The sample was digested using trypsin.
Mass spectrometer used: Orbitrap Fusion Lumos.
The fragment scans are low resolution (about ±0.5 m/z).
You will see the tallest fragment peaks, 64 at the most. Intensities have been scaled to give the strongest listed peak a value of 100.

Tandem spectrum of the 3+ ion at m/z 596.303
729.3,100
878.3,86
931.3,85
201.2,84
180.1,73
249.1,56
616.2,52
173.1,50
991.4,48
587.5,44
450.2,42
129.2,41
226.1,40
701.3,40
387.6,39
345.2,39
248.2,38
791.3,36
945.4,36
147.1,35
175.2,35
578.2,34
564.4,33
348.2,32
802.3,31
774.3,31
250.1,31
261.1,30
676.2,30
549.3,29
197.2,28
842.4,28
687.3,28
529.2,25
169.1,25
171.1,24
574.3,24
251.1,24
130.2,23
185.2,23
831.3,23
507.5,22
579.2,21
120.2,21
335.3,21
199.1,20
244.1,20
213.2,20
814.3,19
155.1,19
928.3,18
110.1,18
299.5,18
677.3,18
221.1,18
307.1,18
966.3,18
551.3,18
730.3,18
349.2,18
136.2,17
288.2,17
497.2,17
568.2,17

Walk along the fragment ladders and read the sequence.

The neutral mass is 1785.887 Da for the 3+ precursor at m/z 596.303.

y ions in order from the C-terminus, measured from water plus a proton (19.018):
y1 147.1: +128.1 = K/Q
y3 335.3: +188.2 = possibly G + M, or S + T (order not shown)
y4 450.2: +114.9 = D
y5 549.3: +99.1 = V
y6 677.3: +128.0 = K/Q
y7 774.3: +97.0 = P
y8 831.3: +57.0 = G
y9 945.4: +114.1 = N
Spacing between the final y ion and MH+: 841.5 = a stretch that the mass alone does not identify

With a proton (1.007) as the starting point, the b ladder from the N-terminus reads:
b ion 529.2: +528.2 = a stretch that the mass alone does not identify
b ion 616.2: +87.0 = S
b ion 729.3: +113.1 = L/I
b ion 842.4: +113.1 = L/I

These steps get as far as [528.2 Da]SLLNGP(K/Q)VD[188.2 Da](K/Q), leaving the gaps open. Read L as L or I.

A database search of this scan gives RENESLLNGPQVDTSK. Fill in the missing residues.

Gap 528.2 -> RENE (528.229)
Gap 188.2 -> TS (188.080)
Total: 1785.886 Da calculated, 1785.887 Da from the precursor.

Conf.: 99%
Annotation: 729.3 b6 | 616.2 b5 | 450.2 y4 | 945.4 y9 | 147.1 y1 | 774.3 y7 | 549.3 y5 | 842.4 b7 | 529.2 b4 | 831.3 y8 | 507.5 b9++ | 335.3 y3 | 814.3 a7 or y8-NH3 | 677.3 y6 | 730.3 b6 isotope